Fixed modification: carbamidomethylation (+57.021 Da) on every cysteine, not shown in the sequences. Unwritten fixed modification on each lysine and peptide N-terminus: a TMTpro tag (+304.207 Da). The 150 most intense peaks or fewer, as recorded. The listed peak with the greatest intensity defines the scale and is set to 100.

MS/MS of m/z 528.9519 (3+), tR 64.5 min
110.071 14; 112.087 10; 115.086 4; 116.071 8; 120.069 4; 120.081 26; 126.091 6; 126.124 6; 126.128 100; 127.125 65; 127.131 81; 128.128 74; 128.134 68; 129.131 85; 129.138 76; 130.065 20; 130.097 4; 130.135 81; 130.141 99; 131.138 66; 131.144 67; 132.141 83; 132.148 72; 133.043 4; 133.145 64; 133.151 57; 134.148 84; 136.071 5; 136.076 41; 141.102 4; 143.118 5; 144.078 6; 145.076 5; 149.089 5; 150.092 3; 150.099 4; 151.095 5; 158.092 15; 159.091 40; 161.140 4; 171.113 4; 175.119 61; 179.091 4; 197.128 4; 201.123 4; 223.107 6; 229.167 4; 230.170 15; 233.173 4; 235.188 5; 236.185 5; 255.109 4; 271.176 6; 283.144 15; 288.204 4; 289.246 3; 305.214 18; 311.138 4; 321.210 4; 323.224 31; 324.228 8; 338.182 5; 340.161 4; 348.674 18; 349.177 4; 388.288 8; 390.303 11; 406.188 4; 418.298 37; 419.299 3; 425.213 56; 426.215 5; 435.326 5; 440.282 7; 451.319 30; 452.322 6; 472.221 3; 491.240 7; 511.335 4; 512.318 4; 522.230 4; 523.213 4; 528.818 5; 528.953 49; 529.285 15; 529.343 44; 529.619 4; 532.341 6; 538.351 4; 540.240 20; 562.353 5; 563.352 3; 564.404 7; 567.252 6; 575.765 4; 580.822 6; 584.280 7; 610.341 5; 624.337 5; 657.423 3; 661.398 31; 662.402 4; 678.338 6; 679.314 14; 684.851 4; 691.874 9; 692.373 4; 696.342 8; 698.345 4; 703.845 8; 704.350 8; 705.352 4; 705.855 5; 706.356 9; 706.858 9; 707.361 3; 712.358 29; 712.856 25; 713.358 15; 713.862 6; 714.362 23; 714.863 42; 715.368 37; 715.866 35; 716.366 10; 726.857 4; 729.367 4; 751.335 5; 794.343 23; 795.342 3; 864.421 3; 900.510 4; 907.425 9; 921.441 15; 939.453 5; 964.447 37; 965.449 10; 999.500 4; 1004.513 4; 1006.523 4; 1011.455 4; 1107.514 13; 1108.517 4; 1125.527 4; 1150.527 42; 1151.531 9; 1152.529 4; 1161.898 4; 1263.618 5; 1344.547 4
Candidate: LWGIDRDSYR, confident
Mods: only the fixed ones | Chemical formula: C65[13C]7H110N18[15N]2O20 | Error: -2.7 ppm | Matched intensity: 70% | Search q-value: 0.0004 | Order taken from the database: none
Fragment assignments: 112.087 is imm R-NH3 | 126.124 is reporter ion | 126.128 is reporter ion | 127.125 is reporter ion | 127.131 is reporter ion | 128.128 is reporter ion | 128.134 is reporter ion | 129.131 is reporter ion | 129.138 is reporter ion | 130.135 is reporter ion | 130.141 is reporter ion | 131.138 is reporter ion | 131.144 is reporter ion | 132.141 is reporter ion | 132.148 is reporter ion | 133.145 is reporter ion | 133.151 is reporter ion | 134.148 is reporter ion | 136.076 is imm Y | 143.118 is internal-GI-CO | 158.092 is y1-NH3 | 159.091 is imm W | 171.113 is internal-GI | 175.119 is y1 | 305.214 is intact tag | 338.182 is y2 | 340.161 is y5-NH3^2 | 348.674 is y5^2 | 349.177 is y5^2+i | 390.303 is a1 | 406.188 is y6^2 | 418.298 is b1 | 419.299 is b1+i | 425.213 is y3 | 426.215 is y3+i | 472.221 is internal-WGID | 491.240 is y8^2 | 522.230 is y4-H2O | 523.213 is y4-NH3 | 528.953 is p^3 | 529.285 is p^3+i | 529.619 is p^3+2i | 540.240 is y4 | 575.765 is y9-NH3^2 | 580.822 is b7^2 | 584.280 is y9^2 | 624.337 is b8^2 | 661.398 is b3 | 662.402 is b3+i | 679.314 is y5-NH3 | 696.342 is y5 | 794.343 is y6-NH3 | 795.342 is y6-NH3+i | 907.425 is y7-NH3 | 964.447 is y8-NH3 | 965.449 is y8-NH3+i | 1150.527 is y9-NH3 | 1151.531 is y9-NH3+i | 1152.529 is y9-NH3+2i

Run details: Taxonomy: Homo sapiens. Enzyme used for proteolysis: trypsin. Acquisition details: instrument Orbitrap Exploris 480, fragmentation HCD.